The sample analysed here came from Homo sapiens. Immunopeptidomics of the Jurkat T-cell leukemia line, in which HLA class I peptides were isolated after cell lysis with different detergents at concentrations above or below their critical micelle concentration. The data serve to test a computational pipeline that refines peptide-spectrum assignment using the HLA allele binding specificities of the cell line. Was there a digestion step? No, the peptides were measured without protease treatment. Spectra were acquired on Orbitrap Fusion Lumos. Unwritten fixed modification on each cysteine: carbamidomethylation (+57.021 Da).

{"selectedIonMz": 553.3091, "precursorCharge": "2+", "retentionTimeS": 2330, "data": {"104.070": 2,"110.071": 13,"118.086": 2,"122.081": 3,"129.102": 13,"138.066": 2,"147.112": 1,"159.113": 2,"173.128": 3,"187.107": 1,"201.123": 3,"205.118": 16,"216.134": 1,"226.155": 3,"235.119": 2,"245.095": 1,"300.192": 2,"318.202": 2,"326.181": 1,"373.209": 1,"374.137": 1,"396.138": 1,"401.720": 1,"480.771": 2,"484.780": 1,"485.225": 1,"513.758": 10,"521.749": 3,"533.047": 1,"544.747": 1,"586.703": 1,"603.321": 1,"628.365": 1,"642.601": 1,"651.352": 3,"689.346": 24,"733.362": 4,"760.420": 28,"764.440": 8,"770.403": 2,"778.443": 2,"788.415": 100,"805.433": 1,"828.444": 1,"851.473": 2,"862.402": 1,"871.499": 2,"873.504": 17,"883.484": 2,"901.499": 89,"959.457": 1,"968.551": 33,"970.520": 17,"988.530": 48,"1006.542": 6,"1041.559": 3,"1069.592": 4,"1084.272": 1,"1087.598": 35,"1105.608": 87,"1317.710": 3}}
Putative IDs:
1. HPRSPNVLSV	confident
Modifications: none
Monoisotopic mass: 1104.6040 Da
Precursor error: -0.3 ppm
Explained intensity: 80%
Source protein: Hypoxia-inducible factor 1-alpha (HIF1A, Q16665)
Protein's organism: Homo sapiens
Measured neutral mass: 1104.604 Da
Order taken from the database: R3-S4, P5-N6
Marked peaks:
| m/z | ion |
|---|---|
| 118.086 | y1 |
| 205.118 | y2 |
| 318.202 | y3 |
| 628.365 | y6 |
| 871.499 | y8 |
| 968.551 | y9 |
| 484.780 | y9^2+ |
| 235.119 | b2 |
| 689.346 | b6 |
| 788.415 | b7 |
| 901.499 | b8 |
| 988.530 | b9 |
| 187.107 | y2-H2O |
| 300.192 | y3-H2O |
| 373.209 | b3-H2O |
| 770.403 | b7-H2O |
| 883.484 | b8-H2O |
| 970.520 | b9-H2O |
| 760.420 | a7 |
| 873.504 | a8 |
| 1105.608 | p |
| 173.128 | int. LS-CO |
| 201.123 | int. LS |
| 651.352 | int. PRSPNV |
| 110.071 | H immonium |